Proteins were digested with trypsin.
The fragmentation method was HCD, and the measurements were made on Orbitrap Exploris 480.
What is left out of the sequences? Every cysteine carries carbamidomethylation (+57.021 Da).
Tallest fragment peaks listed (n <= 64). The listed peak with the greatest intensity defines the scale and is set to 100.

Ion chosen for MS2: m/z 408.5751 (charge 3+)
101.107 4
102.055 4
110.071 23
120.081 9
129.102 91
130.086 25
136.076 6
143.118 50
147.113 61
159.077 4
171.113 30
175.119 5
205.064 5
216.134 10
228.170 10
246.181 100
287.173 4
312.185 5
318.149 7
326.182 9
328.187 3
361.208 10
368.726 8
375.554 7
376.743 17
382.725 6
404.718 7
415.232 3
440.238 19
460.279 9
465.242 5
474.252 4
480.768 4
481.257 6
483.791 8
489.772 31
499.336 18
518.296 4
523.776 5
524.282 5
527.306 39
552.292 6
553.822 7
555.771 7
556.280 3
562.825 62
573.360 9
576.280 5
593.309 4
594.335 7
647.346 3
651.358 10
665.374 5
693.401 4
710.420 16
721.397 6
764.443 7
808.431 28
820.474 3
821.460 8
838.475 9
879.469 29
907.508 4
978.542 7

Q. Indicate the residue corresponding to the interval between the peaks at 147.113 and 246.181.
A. The interval measures 99.068 and matches valine (V), residue mass 99.068.

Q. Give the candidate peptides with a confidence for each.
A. VASKQHLVDVK (prob. 0.99)

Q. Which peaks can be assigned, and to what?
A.
mz,ion
101.107,Imm-K
110.071,Imm-H
129.102,y1-H2O
130.086,y1-NH3
143.118,a2
147.113,y1
159.077,internal AS
171.113,b2
216.134,internal SK
228.170,y2-H2O
246.181,y2
287.173,internal ASK
326.182,b6++
328.187,internal LVD
361.208,y3
375.554,y10+++
382.725,b7++
415.232,internal ASKQ
460.279,y4
465.242,internal HLVD
480.768,b9-H2O++
481.257,b9-NH3++
483.791,y8++
489.772,b9++
518.296,y9-H2O++
527.306,y9++
553.822,y10-H2O++
562.825,y10++
573.360,y5
651.358,b6
710.420,y6
764.443,b7
820.474,y7-H2O
838.475,y7
978.542,b9